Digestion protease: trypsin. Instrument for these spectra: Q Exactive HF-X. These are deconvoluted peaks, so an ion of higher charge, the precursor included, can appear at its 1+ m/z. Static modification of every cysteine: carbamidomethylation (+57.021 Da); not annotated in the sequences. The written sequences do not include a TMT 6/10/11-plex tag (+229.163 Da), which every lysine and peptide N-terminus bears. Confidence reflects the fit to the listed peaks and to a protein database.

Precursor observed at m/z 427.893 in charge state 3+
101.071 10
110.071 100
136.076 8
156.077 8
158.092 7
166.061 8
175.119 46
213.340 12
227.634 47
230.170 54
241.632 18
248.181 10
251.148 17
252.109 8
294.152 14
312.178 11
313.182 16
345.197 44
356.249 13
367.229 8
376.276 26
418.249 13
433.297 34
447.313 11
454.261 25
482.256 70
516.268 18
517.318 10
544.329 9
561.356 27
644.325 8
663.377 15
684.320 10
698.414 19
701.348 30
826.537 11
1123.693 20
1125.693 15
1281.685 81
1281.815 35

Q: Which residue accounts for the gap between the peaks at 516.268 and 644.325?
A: The peaks are 128.057 apart, matching glutamine (Q) with residue mass 128.059.

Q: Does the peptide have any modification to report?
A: No, none to report.

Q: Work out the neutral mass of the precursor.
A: 1280.657 Da, where the mass equals 3 times (m/z − 1.00728).

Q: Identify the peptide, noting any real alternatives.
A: DHVGQGFHR (99%)

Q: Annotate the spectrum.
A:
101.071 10 imm(Q)
110.071 100 imm(H)
136.076 8 ?
156.077 8 ?
158.092 7 y1-NH3
166.061 8 ?
175.119 46 y1
213.340 12 ?
227.634 47 ?
230.170 54 intact tag
241.632 18 b2²⁺
248.181 10 ?
251.148 17 ?
252.109 8 ?
294.152 14 ?
312.178 11 y2
313.182 16 ?
345.197 44 b1
356.249 13 ?
367.229 8 ?
376.276 26 ?
418.249 13 ?
433.297 34 ?
447.313 11 ?
454.261 25 a2
482.256 70 b2
516.268 18 y4
517.318 10 ?
544.329 9 ?
561.356 27 ?
644.325 8 y5
663.377 15 ?
684.320 10 y6-NH3
698.414 19 ?
701.348 30 y6
826.537 11 ?
1123.693 20 ?
1125.693 15 ?
1281.685 81 ?
1281.815 35 ?

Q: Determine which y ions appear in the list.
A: y1, y2, y4, y5 and y6.

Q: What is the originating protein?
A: Spermatogenesis-associated protein 20 (SPATA20, Q8TB22), residues 311 to 319.

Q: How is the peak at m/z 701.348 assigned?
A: m/z 701.348 is y6: the last 6 residues (GQGFHR), charge 1+.

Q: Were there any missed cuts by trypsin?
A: No missed cleavages.